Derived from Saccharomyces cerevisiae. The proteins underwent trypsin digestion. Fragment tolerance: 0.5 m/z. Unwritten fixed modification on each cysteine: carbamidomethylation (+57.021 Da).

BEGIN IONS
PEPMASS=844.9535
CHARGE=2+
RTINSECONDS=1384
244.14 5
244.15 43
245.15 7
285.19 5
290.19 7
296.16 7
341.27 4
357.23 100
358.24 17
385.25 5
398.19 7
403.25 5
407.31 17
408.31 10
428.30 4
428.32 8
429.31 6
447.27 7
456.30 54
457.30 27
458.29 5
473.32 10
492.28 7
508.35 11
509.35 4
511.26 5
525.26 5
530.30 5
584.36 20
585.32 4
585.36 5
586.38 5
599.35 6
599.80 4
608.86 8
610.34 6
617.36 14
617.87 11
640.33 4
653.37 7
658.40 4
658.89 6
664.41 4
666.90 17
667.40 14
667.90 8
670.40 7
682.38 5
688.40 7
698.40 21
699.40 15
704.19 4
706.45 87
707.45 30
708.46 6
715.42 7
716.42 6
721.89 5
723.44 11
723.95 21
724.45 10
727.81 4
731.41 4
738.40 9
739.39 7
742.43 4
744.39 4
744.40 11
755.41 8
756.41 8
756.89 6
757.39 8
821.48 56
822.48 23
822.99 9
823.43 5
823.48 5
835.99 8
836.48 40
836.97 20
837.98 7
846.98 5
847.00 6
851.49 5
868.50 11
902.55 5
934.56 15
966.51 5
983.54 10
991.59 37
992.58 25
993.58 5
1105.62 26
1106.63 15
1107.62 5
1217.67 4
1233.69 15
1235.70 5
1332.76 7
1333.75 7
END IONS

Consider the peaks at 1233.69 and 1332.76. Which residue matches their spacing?
For a gap of 99.07, the match is valine (V), with residue mass 99.07.

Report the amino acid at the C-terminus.
It is lysine (K).

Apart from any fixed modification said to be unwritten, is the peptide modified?
No, none to report.

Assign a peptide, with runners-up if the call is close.
GWIVQNGLDPTTFIK (99%)

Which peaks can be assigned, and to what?
407.31 y3+ | 508.35 y4+ | 706.45 y6+ | 821.48 y7+ | 934.56 y8+ | 991.59 y9+ | 1105.62 y10+ | 1233.69 y11+ | 617.36 y11++ | 1332.76 y12+ | 666.90 y12++ | 723.44 y13++ | 244.15 b2+ | 357.23 b3+ | 456.30 b4+ | 584.36 b5+ | 698.40 b6+ | 755.41 b7+ | 868.50 b8+ | 983.54 b9+ | 688.40 y6-H2O+ | 738.40 b7-NH3+ | 851.49 b8-NH3+ | 966.51 b9-NH3+ | 428.32 a4+ | 670.40 a6+ | 835.99 parent-H2O++ | 358.24 b3+ M+1 | 509.35 y4+ M+1 | 585.32 b5+ M+1 | 707.45 y6+ M+1 | 822.48 y7+ M+1 | 992.58 y9+ M+1 | 1106.63 y10+ M+1 | 1333.75 y12+ M+1

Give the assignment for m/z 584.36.
m/z 584.36 corresponds to b5+, i.e. the first 5 residues (GWIVQ), charge 1+.

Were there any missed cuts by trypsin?
None.